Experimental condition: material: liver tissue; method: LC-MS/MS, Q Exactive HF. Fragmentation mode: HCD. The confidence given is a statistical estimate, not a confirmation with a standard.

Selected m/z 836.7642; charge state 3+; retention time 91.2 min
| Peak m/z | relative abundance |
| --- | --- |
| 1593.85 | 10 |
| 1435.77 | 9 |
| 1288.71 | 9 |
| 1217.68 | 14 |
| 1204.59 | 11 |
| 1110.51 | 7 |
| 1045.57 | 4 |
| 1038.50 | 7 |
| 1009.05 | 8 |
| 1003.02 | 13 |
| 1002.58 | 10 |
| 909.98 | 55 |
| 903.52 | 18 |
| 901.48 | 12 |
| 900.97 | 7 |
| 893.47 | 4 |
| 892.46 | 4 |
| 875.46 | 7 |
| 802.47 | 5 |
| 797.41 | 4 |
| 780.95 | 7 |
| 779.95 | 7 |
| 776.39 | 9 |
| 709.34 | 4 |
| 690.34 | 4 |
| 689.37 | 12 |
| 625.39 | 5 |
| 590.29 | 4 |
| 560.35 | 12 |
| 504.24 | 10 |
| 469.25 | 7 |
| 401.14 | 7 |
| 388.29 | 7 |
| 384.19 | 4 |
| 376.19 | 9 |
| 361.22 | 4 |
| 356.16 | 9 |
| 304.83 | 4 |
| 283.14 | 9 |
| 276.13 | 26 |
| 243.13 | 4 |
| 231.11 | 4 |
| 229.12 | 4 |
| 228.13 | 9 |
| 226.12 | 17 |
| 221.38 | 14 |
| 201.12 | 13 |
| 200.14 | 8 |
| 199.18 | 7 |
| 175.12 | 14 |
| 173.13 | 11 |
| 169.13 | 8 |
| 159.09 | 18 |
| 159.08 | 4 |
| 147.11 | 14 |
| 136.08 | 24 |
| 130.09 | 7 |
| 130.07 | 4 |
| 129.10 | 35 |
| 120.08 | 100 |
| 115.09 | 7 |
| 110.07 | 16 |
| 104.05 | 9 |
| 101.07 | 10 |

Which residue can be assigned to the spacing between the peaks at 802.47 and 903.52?
The residue mass of threonine (T) is 101.05, which matches the gap of 101.05.

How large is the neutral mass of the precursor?
Neutral mass: 2507.271 Da; formula: (m/z − 1.00728) × 3.

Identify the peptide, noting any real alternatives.
AGFLDWPQGTFASQVTLEGDKLK
Assignment confidence: very high, 99%

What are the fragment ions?
* 120.08 = immonium F
* 909.98 = y17^2
* 129.10 = y1-H2O
* 276.13 = b3
* 159.09 = immonium W
* 903.52 = y8
* 226.12 = int. PQ
* 147.11 = y1
* 1217.68 = y11
* 1003.02 = y18^2
* 201.12 = int. VT
* 560.35 = y5
* 689.37 = y6
* 901.48 = y17-NH3^2
* 173.13 = int. VT-CO
* 504.24 = b5
* 1593.85 = y15
* 1002.58 = y9
* 101.07 = a2
* 1288.71 = y12
* 376.19 = int. FLD
* 228.13 = int. QV
* 1435.77 = y13
* 283.14 = int. PQG
* 200.14 = int. QV-CO
* 900.97 = y17-H2O^2
* 130.09 = y1-NH3
* 388.29 = y3
* 802.47 = y7
* 229.12 = int. LD
* 384.19 = int. PQGT
* 690.34 = b6
* 243.13 = int. LE
* 159.08 = int. GT

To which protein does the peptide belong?
Electron transfer flavoprotein subunit beta (ETFB, P38117), residues 139 to 161.

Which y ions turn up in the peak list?
y1, y3, y5, y6, y7, y8, y9, y11, y12, y13, y15, y17 and y18.

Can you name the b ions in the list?
b3, b5 and b6.